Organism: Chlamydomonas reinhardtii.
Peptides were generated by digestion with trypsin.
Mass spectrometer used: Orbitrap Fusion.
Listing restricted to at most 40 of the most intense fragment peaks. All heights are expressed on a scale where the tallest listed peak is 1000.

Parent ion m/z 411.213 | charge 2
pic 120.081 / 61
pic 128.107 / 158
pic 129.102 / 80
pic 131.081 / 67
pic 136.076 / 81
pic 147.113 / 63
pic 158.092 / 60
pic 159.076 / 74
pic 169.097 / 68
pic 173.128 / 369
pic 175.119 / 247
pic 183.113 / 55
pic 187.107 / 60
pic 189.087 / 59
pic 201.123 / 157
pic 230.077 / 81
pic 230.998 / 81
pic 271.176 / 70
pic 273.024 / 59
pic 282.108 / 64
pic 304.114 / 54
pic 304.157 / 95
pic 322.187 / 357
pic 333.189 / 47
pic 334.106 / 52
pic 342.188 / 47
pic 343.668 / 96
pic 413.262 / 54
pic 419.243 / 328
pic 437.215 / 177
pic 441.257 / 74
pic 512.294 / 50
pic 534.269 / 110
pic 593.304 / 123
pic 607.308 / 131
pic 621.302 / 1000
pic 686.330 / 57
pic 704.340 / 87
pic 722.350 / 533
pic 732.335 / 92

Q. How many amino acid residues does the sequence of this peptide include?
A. Residues: 7.

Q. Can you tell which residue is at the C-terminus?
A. R, that is, arginine.

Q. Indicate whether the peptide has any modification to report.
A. No, none to report.

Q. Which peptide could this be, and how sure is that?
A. VTSDMLR
Certainty: firm
Also possible: n/a

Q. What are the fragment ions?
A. 175.12: y1+, 419.24: y3+, 534.27: y4+, 621.30: y5+, 722.35: y6+, 201.12: b2+, 158.09: y1-NH3+, 271.18: y2-NH3+, 704.34: y6-H2O+, 183.11: b2-H2O+, 173.13: a2+, 189.09: TS internal, 304.11: TSD internal, 334.11: SDM internal

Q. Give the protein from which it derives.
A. Autolysin (P31178), residues 221 to 227 (not unique: other genes encoding it, 2).

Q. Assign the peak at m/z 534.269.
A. m/z 534.269 is labelled y4+, which refers to the last 4 residues (DMLR), charge 1+.

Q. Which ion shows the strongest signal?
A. The ion at m/z 621.302 is y5+, corresponding to the last 5 residues (SDMLR), charge 1+.

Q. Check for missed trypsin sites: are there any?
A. The peptide contains none.